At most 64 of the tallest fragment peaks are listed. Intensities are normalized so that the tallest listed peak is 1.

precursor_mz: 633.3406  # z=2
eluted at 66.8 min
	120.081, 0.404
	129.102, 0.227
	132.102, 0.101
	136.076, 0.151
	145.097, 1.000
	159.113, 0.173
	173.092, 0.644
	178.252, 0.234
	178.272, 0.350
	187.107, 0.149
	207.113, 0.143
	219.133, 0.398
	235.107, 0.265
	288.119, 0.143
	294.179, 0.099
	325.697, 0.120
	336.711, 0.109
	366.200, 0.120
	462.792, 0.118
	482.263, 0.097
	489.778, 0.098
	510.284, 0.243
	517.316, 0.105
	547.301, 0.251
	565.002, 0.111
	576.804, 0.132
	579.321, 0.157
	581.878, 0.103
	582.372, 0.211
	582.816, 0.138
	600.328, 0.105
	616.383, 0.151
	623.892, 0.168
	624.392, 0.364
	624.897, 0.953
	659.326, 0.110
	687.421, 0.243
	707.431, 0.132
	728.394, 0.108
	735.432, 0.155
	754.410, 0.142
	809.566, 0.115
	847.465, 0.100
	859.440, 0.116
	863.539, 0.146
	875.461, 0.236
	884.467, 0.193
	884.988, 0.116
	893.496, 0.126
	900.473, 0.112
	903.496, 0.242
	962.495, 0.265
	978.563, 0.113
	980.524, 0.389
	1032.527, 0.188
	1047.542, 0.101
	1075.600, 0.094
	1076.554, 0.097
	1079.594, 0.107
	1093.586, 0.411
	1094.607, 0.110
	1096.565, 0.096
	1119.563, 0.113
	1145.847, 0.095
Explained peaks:
- 132.102: y1
- 219.133: y2
- 366.200: y3
- 735.432: y6
- 863.539: y7
- 978.563: y8
- 489.778: y8^2+
- 1093.586: y9
- 547.301: y9^2+
- 582.816: y10^2+
- 173.092: b2
- 288.119: b3
- 659.326: b6
- 900.473: b8
- 1047.542: b9
- 1076.554: y9-NH3
- 754.410: b7-H2O
- 145.097: a2
- 517.316: internal-KLQF
- 120.081: F immonium
ID: TADDKKLQFSL, probability 0.99
Formula: C56H92N14O19
Monoisotopic mass: 1264.6663 Da
Organism: Homo sapiens
Precursor neutral mass: 1264.667 Da
Probably co-isolated: SVVSWKTGVFR, 2+, precursor 633.35. Ions: b2 187.107, y5 579.321, y7 893.496, y8 980.524, y9 1079.594

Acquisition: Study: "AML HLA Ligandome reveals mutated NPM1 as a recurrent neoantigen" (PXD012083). organism=Homo sapiens. Experimental condition: clinical group: acute myeloid leukemia; extract: HLA-bound peptides (immunoprecipitation). Measurement was carried out with no protease digestion. Fragmentation technique: HCD.